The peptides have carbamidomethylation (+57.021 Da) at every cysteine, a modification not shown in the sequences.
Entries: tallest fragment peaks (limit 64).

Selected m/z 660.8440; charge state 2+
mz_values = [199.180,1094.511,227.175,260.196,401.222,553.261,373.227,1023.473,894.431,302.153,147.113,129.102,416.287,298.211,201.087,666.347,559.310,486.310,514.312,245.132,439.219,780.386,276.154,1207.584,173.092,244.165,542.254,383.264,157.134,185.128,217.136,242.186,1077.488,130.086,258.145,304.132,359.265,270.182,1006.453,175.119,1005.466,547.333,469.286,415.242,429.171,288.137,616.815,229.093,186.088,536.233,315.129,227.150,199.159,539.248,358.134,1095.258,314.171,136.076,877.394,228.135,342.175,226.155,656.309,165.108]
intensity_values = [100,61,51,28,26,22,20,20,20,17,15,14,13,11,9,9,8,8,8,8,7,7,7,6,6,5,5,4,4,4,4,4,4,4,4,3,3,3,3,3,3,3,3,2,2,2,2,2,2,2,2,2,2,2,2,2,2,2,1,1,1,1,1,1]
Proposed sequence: LLAENNINYEK
Conf.: almost certain, 99%
Other possibilities: none close
Monoisotopic mass: 1319.6721 Da
Precursor error: +1.0 ppm
Matched intensity: 68%
Bonds covered: 10 of 10
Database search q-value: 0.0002
Observed mass: 1319.673 Da
Assignments: 147.113 (y1 +K), 276.154 (y2 +E), 439.219 (y3 +Y), 553.261 (y4 +N), 666.347 (y5 +I), 780.386 (y6 +N), 894.431 (y7 +N), 1023.473 (y8 +E), 1094.511 (y9 +A), 1207.584 (y10 +L), 227.175 (b2 +LL), 298.211 (b3 +A), 129.102 (y1-H2O), 130.086 (y1-NH3), 258.145 (y2-H2O), 536.233 (y4-NH3), 1005.466 (y8-H2O), 1006.453 (y8-NH3), 1077.488 (y9-NH3), 539.248 (y9-NH3²⁺), 199.180 (a2), 157.134 (internal LA-CO), 173.092 (internal AE-CO), 185.128 (internal LA), 201.087 (internal AE), 228.135 (internal NI), 229.093 (internal NN), 314.171 (internal LAE), 315.129 (internal AEN), 342.175 (internal NNI), 358.134 (internal ENN), 429.171 (internal AENN), 136.076 (immonium Y)

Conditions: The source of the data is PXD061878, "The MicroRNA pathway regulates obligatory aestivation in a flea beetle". The sample originates from Psylliodes chrysocephalus. Sample details: material: whole body, adult females (pool of 4). The proteins were cleaved with trypsin. MS2 spectra: HCD, acquired on Q Exactive.